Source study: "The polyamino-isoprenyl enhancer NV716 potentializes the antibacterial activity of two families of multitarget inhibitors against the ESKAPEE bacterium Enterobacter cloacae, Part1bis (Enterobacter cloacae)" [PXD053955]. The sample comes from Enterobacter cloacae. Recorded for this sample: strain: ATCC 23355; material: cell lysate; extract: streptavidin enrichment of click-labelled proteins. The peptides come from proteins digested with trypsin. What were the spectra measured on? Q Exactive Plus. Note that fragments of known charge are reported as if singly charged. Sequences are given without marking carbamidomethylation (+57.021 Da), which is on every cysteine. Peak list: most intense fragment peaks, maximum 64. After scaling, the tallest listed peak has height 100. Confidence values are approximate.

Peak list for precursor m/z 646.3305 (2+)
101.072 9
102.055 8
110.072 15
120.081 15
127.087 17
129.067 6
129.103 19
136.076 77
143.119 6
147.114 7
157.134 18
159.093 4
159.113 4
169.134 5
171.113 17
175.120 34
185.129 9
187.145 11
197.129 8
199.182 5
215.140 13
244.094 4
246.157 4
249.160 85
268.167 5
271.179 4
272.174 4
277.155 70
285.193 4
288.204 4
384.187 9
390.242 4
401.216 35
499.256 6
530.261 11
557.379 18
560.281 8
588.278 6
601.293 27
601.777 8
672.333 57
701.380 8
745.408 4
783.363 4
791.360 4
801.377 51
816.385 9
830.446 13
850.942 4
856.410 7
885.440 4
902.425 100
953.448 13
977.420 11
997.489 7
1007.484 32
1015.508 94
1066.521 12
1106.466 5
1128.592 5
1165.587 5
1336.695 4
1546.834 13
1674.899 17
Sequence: YLLTEAAEPER (99%)
Formula: C57H90N14O20
Mass error: +0.7 ppm
Explained intensity: 65%
Precursor neutral mass: 1290.646 Da
Labelled peaks:
102.06,imm. E
136.08,imm. Y
175.12,y1
187.15,internal LT-28
197.13,internal LT-18
215.14,internal LT
249.16,a2
277.16,b2
384.19,y3-17
390.24,b3
401.22,y3
499.26,y9-18^2
530.26,y4
601.29,y5
672.33,y6
783.36,y7-18
801.38,y7
902.43,y8
997.49,y9-18
1015.51,y9
1128.59,y10